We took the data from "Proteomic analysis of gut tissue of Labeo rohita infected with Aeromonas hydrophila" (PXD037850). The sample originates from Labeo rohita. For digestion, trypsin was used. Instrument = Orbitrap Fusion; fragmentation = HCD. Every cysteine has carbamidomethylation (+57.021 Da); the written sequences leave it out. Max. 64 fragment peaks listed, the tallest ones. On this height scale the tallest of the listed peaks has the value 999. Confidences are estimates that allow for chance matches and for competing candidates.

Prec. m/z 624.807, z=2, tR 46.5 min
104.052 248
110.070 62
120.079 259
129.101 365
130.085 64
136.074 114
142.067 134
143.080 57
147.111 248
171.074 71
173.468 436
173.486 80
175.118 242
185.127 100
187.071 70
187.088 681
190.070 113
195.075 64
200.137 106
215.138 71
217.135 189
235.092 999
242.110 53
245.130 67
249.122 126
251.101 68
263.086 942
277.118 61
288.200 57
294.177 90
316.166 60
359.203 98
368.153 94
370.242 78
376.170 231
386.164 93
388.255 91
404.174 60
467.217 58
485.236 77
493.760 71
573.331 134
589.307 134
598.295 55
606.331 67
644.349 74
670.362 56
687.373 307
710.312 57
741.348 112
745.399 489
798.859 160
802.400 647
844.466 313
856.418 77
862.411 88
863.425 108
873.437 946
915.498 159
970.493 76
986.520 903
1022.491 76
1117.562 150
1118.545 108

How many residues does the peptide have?
Length: 11 residues.

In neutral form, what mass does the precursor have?
1247.599 Da, found by subtracting 1.00728 from the m/z and multiplying the difference by 2.

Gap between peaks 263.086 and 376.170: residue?
The step is 113.084; leucine or isoleucine (L/I) has residue mass 113.084 and matches it.

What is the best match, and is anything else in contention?
MMLADNGQQLK
How sure: almost certain
Also possible: none close

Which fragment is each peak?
{"104.052": "immonium M", "129.101": "y1-18", "130.085": "y1-17", "147.111": "y1", "185.127": "int LA", "187.071": "int AD", "217.135": "int ML-28", "235.092": "a2", "245.130": "int ML", "263.086": "b2", "316.166": "int MLA", "370.242": "y3-18", "376.170": "b3", "388.255": "y3", "493.760": "y9^2", "573.331": "y5", "687.373": "y6", "802.400": "y7", "856.418": "y8-17", "873.437": "y8", "986.520": "y9", "1117.562": "y10"}

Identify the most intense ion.
m/z 235.092 is identified as a2, representing the first 2 residues (MM), charge 1+, minus CO.